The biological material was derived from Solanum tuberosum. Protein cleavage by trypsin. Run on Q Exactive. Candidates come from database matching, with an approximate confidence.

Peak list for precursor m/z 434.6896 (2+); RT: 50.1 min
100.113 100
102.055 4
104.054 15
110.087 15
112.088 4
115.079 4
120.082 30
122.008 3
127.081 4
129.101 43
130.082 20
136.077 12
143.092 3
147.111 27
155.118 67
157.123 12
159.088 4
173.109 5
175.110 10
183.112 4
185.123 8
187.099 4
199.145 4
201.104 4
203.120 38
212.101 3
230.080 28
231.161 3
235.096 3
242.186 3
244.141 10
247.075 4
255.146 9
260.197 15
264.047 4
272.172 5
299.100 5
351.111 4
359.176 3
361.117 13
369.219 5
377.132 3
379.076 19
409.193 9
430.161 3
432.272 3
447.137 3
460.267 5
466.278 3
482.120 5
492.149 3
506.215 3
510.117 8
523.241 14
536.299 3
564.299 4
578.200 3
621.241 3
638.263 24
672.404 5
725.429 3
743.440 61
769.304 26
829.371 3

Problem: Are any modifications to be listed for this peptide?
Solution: Affirmative: methylthio (MMTS) blocking on C5.

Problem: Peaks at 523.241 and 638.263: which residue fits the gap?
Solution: Delta = 115.022; match: aspartate (D) (residue mass 115.027).

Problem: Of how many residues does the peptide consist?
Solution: It contains 7 residues.

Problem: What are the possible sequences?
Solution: VMDNC[+45.9877]LK
Posterior probability: 0.99

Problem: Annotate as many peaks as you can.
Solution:
* 104.054 = imm. M
* 129.101 = y(1)-H2O
* 147.111 = y(1)
* 203.120 = a(2)
* 242.186 = y(2)-H2O
* 260.197 = y(2)
* 361.117 = MDN internal
* 377.132 = NC[+45.9877]L internal
* 379.076 = DNC[+45.9877] internal
* 409.193 = y(3)
* 506.215 = y(4)-NH3
* 510.117 = MDNC[+45.9877] internal
* 523.241 = y(4)
* 621.241 = y(5)-NH3
* 638.263 = y(5)
* 769.304 = y(6)